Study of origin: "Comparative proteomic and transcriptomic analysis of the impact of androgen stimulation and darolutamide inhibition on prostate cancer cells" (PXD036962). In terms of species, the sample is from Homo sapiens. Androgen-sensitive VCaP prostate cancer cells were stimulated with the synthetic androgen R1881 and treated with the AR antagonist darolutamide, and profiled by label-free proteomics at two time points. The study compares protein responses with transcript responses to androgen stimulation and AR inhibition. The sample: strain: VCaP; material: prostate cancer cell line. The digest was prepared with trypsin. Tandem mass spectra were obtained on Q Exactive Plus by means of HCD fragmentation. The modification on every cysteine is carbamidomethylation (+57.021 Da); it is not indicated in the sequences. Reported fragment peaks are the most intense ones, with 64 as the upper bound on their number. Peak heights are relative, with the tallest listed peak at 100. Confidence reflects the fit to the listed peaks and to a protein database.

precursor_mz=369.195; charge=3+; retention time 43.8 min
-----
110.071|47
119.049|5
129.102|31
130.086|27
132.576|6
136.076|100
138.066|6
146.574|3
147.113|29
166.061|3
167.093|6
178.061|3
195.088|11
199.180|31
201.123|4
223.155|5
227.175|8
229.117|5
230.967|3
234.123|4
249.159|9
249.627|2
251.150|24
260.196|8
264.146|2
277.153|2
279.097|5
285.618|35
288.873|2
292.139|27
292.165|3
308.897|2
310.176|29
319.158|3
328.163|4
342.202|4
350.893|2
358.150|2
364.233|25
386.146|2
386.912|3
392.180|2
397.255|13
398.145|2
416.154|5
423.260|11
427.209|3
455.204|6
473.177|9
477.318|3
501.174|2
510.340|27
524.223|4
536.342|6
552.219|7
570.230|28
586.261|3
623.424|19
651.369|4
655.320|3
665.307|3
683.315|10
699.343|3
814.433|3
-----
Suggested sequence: PGHYDILYK, probability 0.99
PTMs: none | Elemental formula: C53H76N12O14 | Calculated monoisotopic mass: 1104.5604 Da | Backbone bonds with an ion: 6 of 8 | Source protein: Ubiquitin thioesterase OTUB1 (OTUB1, Q96FW1) | Residues: 263-271 | Organism: Homo sapiens | Residues the ladder does not order: P1-H3
Matched peaks:
-----
110.071|47 "immonium H"
119.049|5 "?"
129.102|31 "y_1-H2O"
130.086|27 "y_1-NH3"
132.576|6 "?"
136.076|100 "immonium Y"
138.066|6 "?"
146.574|3 "b_3++"
147.113|29 "y_1"
166.061|3 "?"
167.093|6 "internal-GH-CO"
178.061|3 "?"
195.088|11 "internal-GH"
199.180|31 "internal-IL-CO"
201.123|4 "internal-DI-CO"
223.155|5 "?"
227.175|8 "internal-IL"
229.117|5 "internal-DI"
230.967|3 "?"
234.123|4 "?"
249.159|9 "internal-LY-CO"
249.627|2 "?"
251.150|24 "?"
260.196|8 "?"
264.146|2 "a_3"
277.153|2 "internal-LY"
279.097|5 "internal-YD"
285.618|35 "b_5++"
288.873|2 "?"
292.139|27 "b_3"
292.165|3 "y_2-H2O"
308.897|2 "?"
310.176|29 "y_2"
319.158|3 "?"
328.163|4 "?"
342.202|4 "internal-DIL"
350.893|2 "?"
358.150|2 "internal-GHY"
364.233|25 "?"
386.146|2 "?"
386.912|3 "?"
392.180|2 "internal-YDI"
397.255|13 "?"
398.145|2 "?"
416.154|5 "internal-HYD"
423.260|11 "y_3"
427.209|3 "a_4"
455.204|6 "b_4"
473.177|9 "internal-GHYD"
477.318|3 "?"
501.174|2 "?"
510.340|27 "?"
524.223|4 "?"
536.342|6 "y_4"
552.219|7 "b_5-H2O"
570.230|28 "b_5"
586.261|3 "?"
623.424|19 "?"
651.369|4 "y_5"
655.320|3 "a_6"
665.307|3 "b_6-H2O"
683.315|10 "b_6"
699.343|3 "?"
814.433|3 "y_6"
-----